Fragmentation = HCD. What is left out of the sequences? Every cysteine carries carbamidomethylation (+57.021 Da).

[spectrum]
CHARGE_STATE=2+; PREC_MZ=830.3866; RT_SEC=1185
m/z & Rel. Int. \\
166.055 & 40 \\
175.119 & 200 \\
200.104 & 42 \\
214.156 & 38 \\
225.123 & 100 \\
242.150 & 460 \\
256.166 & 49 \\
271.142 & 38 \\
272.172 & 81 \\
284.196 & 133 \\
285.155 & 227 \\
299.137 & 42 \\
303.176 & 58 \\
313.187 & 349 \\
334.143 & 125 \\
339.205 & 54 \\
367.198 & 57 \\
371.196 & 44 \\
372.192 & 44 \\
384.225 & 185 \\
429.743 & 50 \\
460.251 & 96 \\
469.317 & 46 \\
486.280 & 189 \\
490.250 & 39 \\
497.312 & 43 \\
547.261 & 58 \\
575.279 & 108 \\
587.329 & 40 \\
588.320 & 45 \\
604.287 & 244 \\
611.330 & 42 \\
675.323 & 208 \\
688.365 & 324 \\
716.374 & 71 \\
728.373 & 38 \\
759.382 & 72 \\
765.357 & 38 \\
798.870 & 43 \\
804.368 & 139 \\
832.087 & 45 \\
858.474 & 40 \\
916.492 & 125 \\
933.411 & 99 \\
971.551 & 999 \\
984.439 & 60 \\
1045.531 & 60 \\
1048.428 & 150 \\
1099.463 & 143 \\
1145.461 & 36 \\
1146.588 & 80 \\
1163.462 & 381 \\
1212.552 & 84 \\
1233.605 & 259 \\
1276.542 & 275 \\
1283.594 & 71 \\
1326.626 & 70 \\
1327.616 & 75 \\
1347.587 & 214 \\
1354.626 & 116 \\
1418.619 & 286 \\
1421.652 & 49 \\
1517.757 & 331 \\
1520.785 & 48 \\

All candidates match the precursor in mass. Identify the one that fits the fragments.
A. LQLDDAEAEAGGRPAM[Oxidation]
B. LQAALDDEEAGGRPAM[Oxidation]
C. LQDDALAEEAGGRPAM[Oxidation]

Which one? B, LQAALDDEEAGGRPAM[Oxidation].

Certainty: high
Fragment annotation: 242.150 b2; 1163.462 y11; 313.187 b3; 1418.619 y14; 1276.542 y12; 604.287 y6; 1347.587 y13; 675.323 y7; 384.225 b4; 1048.428 y10; 1099.463 y11-CH4SO; 804.368 y8; 334.143 y3; 1354.626 y14-CH4SO; 225.123 b2-NH3; 933.411 y9; 1212.552 y12-CH4SO; 1326.626 b13; 984.439 y10-CH4SO; 547.261 y5; 367.198 b4-NH3; 256.166 int(AAL); 497.312 b5; 611.330 y7-CH4SO; 200.104 int(QA); 166.055 y1; 490.250 y4; 214.156 a2; 271.142 int(QAA); 1145.461 y11-H2O